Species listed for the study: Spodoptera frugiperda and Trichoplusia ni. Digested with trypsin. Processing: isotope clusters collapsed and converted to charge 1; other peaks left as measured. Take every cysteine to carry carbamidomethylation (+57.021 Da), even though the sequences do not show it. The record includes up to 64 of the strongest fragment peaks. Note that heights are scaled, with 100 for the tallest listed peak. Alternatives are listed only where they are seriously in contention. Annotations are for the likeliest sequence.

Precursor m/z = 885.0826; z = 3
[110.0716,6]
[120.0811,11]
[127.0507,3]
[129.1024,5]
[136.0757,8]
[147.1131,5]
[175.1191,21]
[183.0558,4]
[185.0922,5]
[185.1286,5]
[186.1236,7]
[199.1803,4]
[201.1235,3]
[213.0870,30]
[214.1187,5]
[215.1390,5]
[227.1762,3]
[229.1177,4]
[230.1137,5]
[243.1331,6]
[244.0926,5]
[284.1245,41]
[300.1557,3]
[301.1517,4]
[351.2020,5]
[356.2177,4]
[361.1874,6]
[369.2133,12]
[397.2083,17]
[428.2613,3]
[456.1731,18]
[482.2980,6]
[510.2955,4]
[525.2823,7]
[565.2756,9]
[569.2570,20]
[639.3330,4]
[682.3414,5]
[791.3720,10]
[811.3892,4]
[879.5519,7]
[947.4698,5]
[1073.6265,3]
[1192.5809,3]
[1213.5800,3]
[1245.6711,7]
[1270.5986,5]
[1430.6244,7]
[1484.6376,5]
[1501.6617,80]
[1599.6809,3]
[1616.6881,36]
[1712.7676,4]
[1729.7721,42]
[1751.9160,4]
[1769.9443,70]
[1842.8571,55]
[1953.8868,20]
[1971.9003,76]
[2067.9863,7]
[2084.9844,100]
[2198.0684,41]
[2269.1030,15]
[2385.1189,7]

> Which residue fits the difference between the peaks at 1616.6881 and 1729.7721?
Spacing 113.0840 -> leucine or isoleucine (L/I), residue mass 113.0841.

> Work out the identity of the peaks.
  110.07 imm(H)
  175.12 y1+
  185.09 int. DP-CO
  185.13 int. AL
  199.18 int. LL-CO
  201.12 int. LD-CO
  213.09 int. DP
  215.14 int. LE-CO
  227.18 int. LL
  229.12 int. LD
  243.13 int. LE
  284.12 int. PDA
  300.16 int. DAL
  356.22 int. LLE
  397.21 int. PDAL
  456.17 b5+
  510.30 int. PDALL
  565.28 y5+
  569.26 b6+
  639.33 int. PDALLE
  682.34 b7+
  791.37 y7+
  811.39 b8+
  947.47 y8+
  1213.58 y10+
  1270.60 y11+
  1430.62 y12+
  1484.64 y13-NH3+
  1501.66 y13+
  1616.69 y14+
  1729.77 y15+
  1842.86 y16+
  1953.89 y17-H2O+
  1971.90 y17+
  2084.98 y18+
  2198.07 y19+
  2269.10 y20+

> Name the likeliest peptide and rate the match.
GDPDALLELLDACGHERPEASTMR
Confidence: 0.99